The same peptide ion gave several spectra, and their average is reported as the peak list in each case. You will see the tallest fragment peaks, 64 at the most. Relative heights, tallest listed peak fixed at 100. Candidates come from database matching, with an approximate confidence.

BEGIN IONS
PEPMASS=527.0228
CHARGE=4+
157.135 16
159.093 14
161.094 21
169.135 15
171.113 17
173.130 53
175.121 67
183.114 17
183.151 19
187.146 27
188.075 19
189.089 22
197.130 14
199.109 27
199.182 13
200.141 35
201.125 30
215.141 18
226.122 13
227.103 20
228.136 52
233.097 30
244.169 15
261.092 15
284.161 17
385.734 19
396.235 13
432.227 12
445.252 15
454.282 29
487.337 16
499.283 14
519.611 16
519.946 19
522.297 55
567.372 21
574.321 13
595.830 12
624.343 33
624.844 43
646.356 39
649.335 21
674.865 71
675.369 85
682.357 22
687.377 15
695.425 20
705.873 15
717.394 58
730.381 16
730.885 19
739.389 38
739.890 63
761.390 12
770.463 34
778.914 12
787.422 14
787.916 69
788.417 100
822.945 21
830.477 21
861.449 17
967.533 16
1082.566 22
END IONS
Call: MESLASLYKN[Deamidated]HIATLQER (almost certain, 99%)
Elemental formula: C91H149N25O30S | Monoisotopic mass: 2104.0623 Da | Explained intensity: 21% | Protein: Xaa-Pro dipeptidase (pepQ, P21165) | Protein's organism: Escherichia coli | Residues whose order the peaks leave open: M1-E2, S3-L4, S6-L7, Y8-K9, T14-L15, Q16-E17
Explained peaks: 175.121 -> y1 | 432.227 -> y3 | 646.356 -> y5 | 717.394 -> y6 | 830.477 -> y7 | 967.533 -> y8 | 1082.566 -> y9 | 687.377 -> y11++ | 787.422 -> y13++ | 822.945 -> y14++ | 261.092 -> b2 | 730.381 -> b13++ | 778.914 -> y13-NH3++ | 233.097 -> a2 | 730.885 -> b13++ isotope

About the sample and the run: The material is from Escherichia coli. Ions fragmented via HCD.